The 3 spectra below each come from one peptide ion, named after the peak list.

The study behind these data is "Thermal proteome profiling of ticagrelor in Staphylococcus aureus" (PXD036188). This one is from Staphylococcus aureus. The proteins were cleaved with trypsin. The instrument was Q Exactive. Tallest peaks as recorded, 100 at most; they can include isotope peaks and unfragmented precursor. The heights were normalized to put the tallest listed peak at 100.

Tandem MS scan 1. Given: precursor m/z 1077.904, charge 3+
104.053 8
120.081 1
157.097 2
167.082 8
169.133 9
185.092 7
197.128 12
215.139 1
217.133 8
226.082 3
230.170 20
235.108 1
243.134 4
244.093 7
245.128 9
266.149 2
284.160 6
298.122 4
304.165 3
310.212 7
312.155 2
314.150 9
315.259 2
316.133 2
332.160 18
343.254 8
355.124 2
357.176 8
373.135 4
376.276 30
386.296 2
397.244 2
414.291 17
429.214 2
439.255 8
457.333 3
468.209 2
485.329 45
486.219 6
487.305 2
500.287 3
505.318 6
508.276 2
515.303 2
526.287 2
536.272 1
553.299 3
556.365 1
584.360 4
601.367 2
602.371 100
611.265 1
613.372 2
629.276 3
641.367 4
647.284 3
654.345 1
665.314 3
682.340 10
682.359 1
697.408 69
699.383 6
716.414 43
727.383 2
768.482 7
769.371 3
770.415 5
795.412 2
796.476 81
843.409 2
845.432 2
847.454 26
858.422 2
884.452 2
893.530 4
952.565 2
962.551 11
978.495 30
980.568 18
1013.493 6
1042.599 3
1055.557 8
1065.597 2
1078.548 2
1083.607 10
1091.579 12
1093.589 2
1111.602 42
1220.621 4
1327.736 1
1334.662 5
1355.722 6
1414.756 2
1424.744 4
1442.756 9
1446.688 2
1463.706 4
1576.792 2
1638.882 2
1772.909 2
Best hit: (+229.16)-LAAPDVPSMPFSP(+15.99)VLENEIMMNPEK(+229.16) via the M+1 peak, probability 90%
Cleavages seen: 21 of 24
Matched peaks:
104.053 immonium M
120.081 immonium F
157.097 internal PS-CO
167.082 internal PS-H2O
169.133 internal VP-CO
185.092 internal PS
197.128 internal VP
215.139 internal LE-CO
217.133 internal PF-CO
226.082 internal EN-H2O
230.170 cleaved tag
235.108 internal FS
243.134 internal LE
244.093 internal EN
245.128 internal PF
266.149 internal VPS-H2O
284.160 internal VPS
298.122 internal PSM-H2O
312.155 internal PDV
314.150 internal PFS-H2O
315.259 a1
316.133 internal PSM
332.160 internal PFS
343.254 b1
355.124 internal ENE-H2O
357.176 internal LEN
373.135 internal ENE
376.276 y1
386.296 a2
414.291 b2
457.333 a3
485.329 b3
486.219 internal LENE
487.305 y2-H2O
505.318 y2
584.360 y3-H2O
602.371 y3
647.284 internal PSMPFS
697.408 b5
699.383 y4-NH3
716.414 y4
768.482 a6
796.476 b6
847.454 y5
893.530 b7
952.565 a8
962.551 b8-H2O
978.495 y6
980.568 b8
1083.607 a9
1091.579 y7
1093.589 b9-H2O
1111.602 b9
1220.621 y8
1327.736 a11
1334.662 y9
1355.722 b11
1414.756 a12
1424.744 b12-H2O
1442.756 b12
1446.688 y10-NH3
1463.706 y10
1576.792 y11

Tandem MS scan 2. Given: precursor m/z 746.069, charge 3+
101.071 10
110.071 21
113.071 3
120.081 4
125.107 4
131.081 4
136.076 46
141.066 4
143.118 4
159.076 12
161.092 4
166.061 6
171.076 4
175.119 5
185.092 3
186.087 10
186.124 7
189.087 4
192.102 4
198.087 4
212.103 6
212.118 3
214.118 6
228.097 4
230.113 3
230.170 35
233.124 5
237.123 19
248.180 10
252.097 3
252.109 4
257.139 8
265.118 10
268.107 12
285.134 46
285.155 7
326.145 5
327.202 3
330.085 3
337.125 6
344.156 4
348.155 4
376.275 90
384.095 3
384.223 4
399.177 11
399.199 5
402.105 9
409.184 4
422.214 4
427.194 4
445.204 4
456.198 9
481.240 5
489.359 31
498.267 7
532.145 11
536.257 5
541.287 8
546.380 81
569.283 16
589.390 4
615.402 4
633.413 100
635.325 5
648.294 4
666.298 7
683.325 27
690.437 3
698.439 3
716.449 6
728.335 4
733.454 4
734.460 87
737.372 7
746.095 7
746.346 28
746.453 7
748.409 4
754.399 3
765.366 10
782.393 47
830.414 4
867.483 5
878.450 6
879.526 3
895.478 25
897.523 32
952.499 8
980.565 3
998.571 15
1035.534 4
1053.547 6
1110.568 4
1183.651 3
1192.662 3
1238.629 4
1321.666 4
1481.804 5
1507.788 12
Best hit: FHNGINVIGTGQTYTSGIK(+229.16), probability 99%
Cleavages seen: 17 of 18
Matched peaks:
101.071 immonium Q
110.071 immonium H
120.081 immonium F
131.081 internal GT-CO
136.076 immonium Y
141.066 internal GT-H2O
159.076 internal GT
161.092 internal TS-CO
171.076 internal TS-H2O
186.087 internal GQ
186.124 internal NV-CO
189.087 internal TS
212.103 internal QT-H2O
214.118 internal NV
230.113 internal QT
230.170 cleaved tag
237.123 internal TY-CO
252.109 internal HN
257.139 a2
265.118 internal TY
285.134 b2
285.155 internal NGI
327.202 internal INV
344.156 internal GTGQ
376.275 y1
384.223 internal GINV
399.177 b3
399.199 internal NGIN
422.214 internal HNGI
456.198 b4
489.359 y2
541.287 a5
546.380 y3
569.283 b5
615.402 y4-H2O
633.413 y4
666.298 b6-NH3
683.325 b6
716.449 y5-H2O
734.460 y5
754.399 a7
765.366 b7-NH3
782.393 b7
867.483 a8
878.450 b8-NH3
895.478 b8
897.523 y6
952.499 b9
980.565 y7-H2O
998.571 y7
1035.534 b10-H2O
1053.547 b10
1110.568 b11
1183.651 y9
1238.629 b12
1321.666 b13-H2O

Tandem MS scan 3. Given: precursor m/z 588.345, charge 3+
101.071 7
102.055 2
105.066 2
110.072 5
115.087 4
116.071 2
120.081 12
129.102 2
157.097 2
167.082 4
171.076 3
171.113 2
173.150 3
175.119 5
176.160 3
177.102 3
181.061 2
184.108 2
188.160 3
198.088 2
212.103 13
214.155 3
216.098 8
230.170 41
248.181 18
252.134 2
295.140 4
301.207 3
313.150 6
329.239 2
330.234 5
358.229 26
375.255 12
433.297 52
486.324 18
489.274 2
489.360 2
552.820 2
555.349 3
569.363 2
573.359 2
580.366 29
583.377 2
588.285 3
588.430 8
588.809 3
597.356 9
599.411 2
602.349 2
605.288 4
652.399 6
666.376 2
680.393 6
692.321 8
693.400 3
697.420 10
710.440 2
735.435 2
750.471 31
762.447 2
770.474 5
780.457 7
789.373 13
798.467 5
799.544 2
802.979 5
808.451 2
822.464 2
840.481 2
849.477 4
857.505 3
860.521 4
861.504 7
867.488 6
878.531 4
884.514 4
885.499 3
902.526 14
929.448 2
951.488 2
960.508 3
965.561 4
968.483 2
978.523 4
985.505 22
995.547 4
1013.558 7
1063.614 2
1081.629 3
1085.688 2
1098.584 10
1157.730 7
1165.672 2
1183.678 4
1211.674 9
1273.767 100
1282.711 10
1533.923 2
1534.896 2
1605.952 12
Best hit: QK(+229.16)PNTSQLGFGK(+229.16), probability 99%
Cleavages seen: 8 of 11
Matched peaks:
101.071 a1
120.081 immonium F
230.170 cleaved tag
295.140 internal PNT-H2O
313.150 internal PNT
433.297 y2
486.324 b2
569.363 internal K(+229.16)PN
580.366 y3
583.377 b3
680.393 b4-NH3
697.420 b4
750.471 y5
770.474 a5
780.457 b5-H2O
798.467 b5
857.505 a6
861.504 y6-NH3
867.488 b6-H2O
878.531 y6
885.499 b6
965.561 y7
995.547 b7-H2O
1013.558 b7